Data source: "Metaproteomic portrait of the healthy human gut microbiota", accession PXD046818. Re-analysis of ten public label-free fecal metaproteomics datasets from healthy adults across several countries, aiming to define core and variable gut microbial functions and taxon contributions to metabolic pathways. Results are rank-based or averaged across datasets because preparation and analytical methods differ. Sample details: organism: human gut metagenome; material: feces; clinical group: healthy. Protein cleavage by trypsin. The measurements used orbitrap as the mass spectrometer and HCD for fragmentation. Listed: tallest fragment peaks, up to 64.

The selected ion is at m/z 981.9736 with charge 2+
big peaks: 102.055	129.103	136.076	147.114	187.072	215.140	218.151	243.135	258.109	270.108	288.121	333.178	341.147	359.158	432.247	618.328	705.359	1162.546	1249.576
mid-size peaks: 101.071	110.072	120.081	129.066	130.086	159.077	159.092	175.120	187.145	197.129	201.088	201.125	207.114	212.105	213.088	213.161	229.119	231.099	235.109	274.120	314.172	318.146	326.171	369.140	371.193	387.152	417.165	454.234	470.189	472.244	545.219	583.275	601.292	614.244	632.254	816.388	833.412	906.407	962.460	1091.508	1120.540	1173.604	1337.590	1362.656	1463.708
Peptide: LEAGETLSAEEQSWVDAK (99%)
Precursor error: +5.5 ppm
Measured neutral mass: 1961.933 Da
Order taken from the database: L1-E2
Labelled peaks: b2 = 243.14 | a2 = 215.14 | y11 = 1249.58 | y3 = 333.18 | y2 = 218.15 | internal EQ = 258.11 | y6 = 705.36 | y4 = 432.25 | internal GET = 288.12 | y5 = 618.33 | y1-H2O = 129.10 | y1 = 147.11 | imm(E) = 102.06 | internal AGET = 359.16 | internal GE = 187.07 | internal GET-H2O = 270.11 | y10 = 1162.55 | y9 = 1091.51 | imm(W) = 159.09 | y8 = 962.46 | internal EEQ = 387.15 | b3 = 314.17 | internal ET-H2O = 213.09 | y13 = 1463.71 | y12 = 1362.66 | internal AG = 129.07 | internal ET = 231.10 | b4 = 371.19 | y2-NH3 = 201.13 | imm(Q) = 101.07 | b6-H2O = 583.28 | internal EEQ-H2O = 369.14 | y7 = 833.41 | internal SW = 274.12 | internal SA = 159.08 | internal SAEE = 417.17 | y7-NH3 = 816.39 | y1-NH3 = 130.09 | internal EA = 201.09 | b6 = 601.29